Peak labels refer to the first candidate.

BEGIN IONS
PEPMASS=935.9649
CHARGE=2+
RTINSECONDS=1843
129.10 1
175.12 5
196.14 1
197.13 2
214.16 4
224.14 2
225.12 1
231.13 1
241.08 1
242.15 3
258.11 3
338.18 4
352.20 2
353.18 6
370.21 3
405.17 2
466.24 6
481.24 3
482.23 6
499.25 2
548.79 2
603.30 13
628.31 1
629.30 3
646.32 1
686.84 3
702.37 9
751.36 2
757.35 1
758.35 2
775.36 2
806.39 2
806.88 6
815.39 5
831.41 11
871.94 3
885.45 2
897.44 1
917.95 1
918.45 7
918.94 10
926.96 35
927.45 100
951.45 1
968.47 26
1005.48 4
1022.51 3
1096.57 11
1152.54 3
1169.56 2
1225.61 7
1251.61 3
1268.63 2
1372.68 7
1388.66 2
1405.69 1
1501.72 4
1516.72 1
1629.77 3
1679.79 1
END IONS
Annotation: 175.12 = y1 | 214.16 = a2 | 224.14 = b2-H2O | 225.12 = b2-NH3 | 242.15 = b2 | 258.11 = int QE | 338.18 = y2 | 352.20 = b3-H2O | 353.18 = b3-NH3 | 370.21 = b3 | 405.17 = int QEF | 466.24 = y3 | 481.24 = b4-H2O | 482.23 = b4-NH3 | 499.25 = b4 | 548.79 = y8++ | 603.30 = y4 | 628.31 = b5-H2O | 629.30 = b5-NH3 | 646.32 = b5 | 686.84 = y10++ | 702.37 = y5 | 751.36 = y11++ | 757.35 = b6-H2O | 775.36 = b6 | 806.39 = y12-H2O++ | 806.88 = y12-NH3++ | 815.39 = y12++ | 831.41 = y6 | 871.94 = y13++ | 885.45 = b7-H2O | 926.96 = precursor-H2O++ | 927.45 = precursor-NH3++ | 951.45 = y7-NH3 | 968.47 = y7 | 1022.51 = b8-H2O | 1096.57 = y8 | 1152.54 = b9-NH3 | 1169.56 = b9 | 1225.61 = y9 | 1251.61 = b10-NH3 | 1268.63 = b10 | 1372.68 = y10 | 1388.66 = b11-NH3 | 1405.69 = b11 | 1501.72 = y11 | 1516.72 = b12-NH3 | 1629.77 = y12 | 1679.79 = b13-NH3
Suggested sequence: QLQEFEKHEVHQYR, almost certain, 99%
Modified residues: none
Formula: C83H123N25O25
Explained intensity: 91%
Protein: Dual specificity protein phosphatase 22 (DUSP22, Q9NRW4)
Residues: 134-147
Protein's organism: Homo sapiens
Measured neutral mass: 1869.915 Da
Stretches of unproven order: none

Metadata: Sample from Homo sapiens. The protease here was trypsin. Fragmentation method: HCD.